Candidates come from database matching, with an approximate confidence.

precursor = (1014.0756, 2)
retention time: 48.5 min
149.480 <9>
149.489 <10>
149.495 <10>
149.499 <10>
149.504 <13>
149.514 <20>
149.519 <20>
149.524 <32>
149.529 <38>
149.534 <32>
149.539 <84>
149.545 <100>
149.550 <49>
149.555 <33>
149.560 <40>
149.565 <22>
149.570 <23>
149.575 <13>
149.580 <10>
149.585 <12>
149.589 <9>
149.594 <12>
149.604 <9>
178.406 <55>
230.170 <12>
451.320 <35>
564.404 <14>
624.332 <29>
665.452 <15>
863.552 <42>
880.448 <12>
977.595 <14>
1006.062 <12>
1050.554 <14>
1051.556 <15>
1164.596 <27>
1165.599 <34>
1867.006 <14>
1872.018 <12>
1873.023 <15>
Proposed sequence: [TMTpro]-GFDQQGLNPTTLK[TMTpro] (confident, 99%)
Chemical formula: C78[13C]14H149N19[15N]4O27; Calculated mass: 2026.1344 Da; Precursor error: +1.1 ppm; Share of listed intensity explained: 26%; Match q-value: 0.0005; From protein: Nuclear receptor coactivator 6 (NCOA6, Q14686); Residues whose order the peaks leave open: G1-D3, G6-L7, P9-T10
Labelled peaks: 451.320 [y1], 564.404 [y2], 624.332 [b3], 665.452 [y3], 863.552 [y5], 880.448 [b5], 977.595 [y6], 1050.554 [b7], 1051.556 [b7 isotope], 1164.596 [b8], 1165.599 [b8 isotope]

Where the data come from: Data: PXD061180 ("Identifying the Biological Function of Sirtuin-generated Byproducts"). The sample analysed here came from Homo sapiens. Experimental condition: strain: HCT116; material: cell lysate; extract: soluble fraction after 48-58 °C heat gradient; multiplexed treatments: water control, O-acetyl-ADP-ribose, ADP-ribose, nicotinamide, NAD, AMP (1 mM each). Proteins were digested with trypsin. Measured on Orbitrap Fusion Lumos (HCD).